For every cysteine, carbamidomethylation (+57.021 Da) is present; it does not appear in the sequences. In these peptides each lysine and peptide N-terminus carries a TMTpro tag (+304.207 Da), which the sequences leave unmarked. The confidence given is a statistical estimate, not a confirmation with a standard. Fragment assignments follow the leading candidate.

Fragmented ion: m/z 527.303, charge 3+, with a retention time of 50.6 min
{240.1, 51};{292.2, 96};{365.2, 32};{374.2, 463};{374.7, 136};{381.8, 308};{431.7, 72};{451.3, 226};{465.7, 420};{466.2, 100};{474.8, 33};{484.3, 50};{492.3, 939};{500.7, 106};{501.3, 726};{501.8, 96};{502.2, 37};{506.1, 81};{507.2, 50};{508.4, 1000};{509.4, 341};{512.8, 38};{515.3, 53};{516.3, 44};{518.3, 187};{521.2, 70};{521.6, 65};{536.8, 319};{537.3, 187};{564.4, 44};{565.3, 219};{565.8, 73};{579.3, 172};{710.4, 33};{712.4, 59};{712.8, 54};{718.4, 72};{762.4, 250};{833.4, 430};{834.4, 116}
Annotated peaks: 451.3 is y1 +K, 508.4 is y2 +G, 579.3 is y3 +A, 374.2 is y5++ +PA, 431.7 is y6++ +D, 718.4 is b5, 833.4 is b6 +D, 465.7 is b7++ +P, 536.8 is b9++ +AA, 565.3 is b10++ +G, 492.3 is b8-H2O++, 501.3 is b8++ or b2-H2O, 509.4 is y2 iso1, 834.4 is b6 iso1
Top hit: VDGAADPAAGK - 99%
Mods: only the fixed ones; Calculated monoisotopic mass: 1578.8863 Da; Bonds covered: 6 of 10; Peptide ends: one end was not made by the enzyme

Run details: The sample is from Streptomyces formicae. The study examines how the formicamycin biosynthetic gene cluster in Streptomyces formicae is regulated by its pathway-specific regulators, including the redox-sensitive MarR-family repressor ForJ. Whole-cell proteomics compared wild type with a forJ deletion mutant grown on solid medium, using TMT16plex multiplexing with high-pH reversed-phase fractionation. The sample: material: whole-cell biomass; medium: SFM agar; time: 5 days growth. Cleavage enzyme: trypsin. Recorded with CID fragmentation (instrument: Orbitrap Eclipse). The fragment scans are low resolution (about ±0.5 m/z).